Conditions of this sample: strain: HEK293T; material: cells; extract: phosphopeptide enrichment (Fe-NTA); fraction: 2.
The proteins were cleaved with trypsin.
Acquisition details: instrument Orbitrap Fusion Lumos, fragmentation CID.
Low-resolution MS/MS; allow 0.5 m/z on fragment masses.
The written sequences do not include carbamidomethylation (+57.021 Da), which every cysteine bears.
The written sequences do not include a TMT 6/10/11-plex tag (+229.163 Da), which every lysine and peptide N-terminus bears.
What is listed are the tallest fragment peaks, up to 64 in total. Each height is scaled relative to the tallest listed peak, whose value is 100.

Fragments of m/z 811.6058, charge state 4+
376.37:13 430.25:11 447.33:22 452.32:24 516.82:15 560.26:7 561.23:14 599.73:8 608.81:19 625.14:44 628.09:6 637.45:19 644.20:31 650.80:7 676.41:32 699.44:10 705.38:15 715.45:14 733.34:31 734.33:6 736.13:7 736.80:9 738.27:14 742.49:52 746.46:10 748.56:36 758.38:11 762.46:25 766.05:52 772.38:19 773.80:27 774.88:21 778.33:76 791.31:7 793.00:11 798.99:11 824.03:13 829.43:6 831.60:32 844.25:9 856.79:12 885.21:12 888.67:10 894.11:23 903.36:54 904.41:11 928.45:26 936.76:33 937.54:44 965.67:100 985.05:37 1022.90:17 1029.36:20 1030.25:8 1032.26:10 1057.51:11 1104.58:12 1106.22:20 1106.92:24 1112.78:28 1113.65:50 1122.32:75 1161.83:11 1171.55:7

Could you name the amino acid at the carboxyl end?
Arginine, R.

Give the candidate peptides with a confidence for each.
1. TVMDGGLES(ph)DGPNMTENGLEDESRPQR - 99%

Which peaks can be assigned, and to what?
430.25 -> b2; 561.23 -> b3; 625.14 -> y16+++; 644.20 -> y17+++; 650.80 -> y11++; 676.41 -> b4; 715.45 -> y12++ or b5-H2O; 733.34 -> b5; 734.33 -> b5 iso1; 738.27 -> y19+++; 766.05 -> y13++; 772.38 -> y6; 831.60 -> y14++; 888.67 -> y15++; 903.36 -> b7; 904.41 -> b7 iso1; 936.76 -> y16++; 965.67 -> y17++; 1022.90 -> y18++; 1029.36 -> b17++; 1106.92 -> y19++

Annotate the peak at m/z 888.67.
At m/z 888.67: y15++, corresponding to the last 15 residues (NMTENGLEDESRPQR), charge 2+.